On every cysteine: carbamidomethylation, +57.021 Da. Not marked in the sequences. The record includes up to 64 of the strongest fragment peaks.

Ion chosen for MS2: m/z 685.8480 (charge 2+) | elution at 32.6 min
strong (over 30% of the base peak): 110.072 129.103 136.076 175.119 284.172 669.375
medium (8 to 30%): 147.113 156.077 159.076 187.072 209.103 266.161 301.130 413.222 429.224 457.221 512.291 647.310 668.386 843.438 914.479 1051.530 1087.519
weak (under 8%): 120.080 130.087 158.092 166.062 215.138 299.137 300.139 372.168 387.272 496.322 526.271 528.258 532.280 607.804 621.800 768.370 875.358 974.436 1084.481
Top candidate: GVYHAMTDVIHK 0.99
Chemical formula: C61H95N17O17S
Calculated mass: 1369.6813 Da
Share of listed intensity explained: 66%
Bond coverage: 8 of 11
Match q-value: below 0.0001
From protein: Aconitase (Pden_4567, A1BAT6)
Position in protein: 508-519
Taxon: Paracoccus denitrificans
Identified fragments: 147.113 y1, 284.172 y2, 496.322 y4, 843.438 y7, 914.479 y8, 1051.530 y9, 526.271 y9^2, 607.804 y10^2, 457.221 b4, 528.258 b5, 875.358 b8, 974.436 b9, 1087.519 b10, 130.087 y1-17, 266.161 y2-18, 413.222 y7-18^2, 129.103 a2, 429.224 a4, 209.103 HA internal, 301.130 YH internal, 372.168 YHA internal, 110.072 imm H, 136.076 imm Y

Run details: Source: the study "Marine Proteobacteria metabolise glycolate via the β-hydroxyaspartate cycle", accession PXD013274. Organism(s): Paracoccus denitrificans PD1222. Sample details: strain: PD1222; material: cells; time: mid-exponential phase; extract: SDS lysate, tryptic peptides (SP3). The proteins underwent trypsin digestion. Note that the instrument was Q Exactive.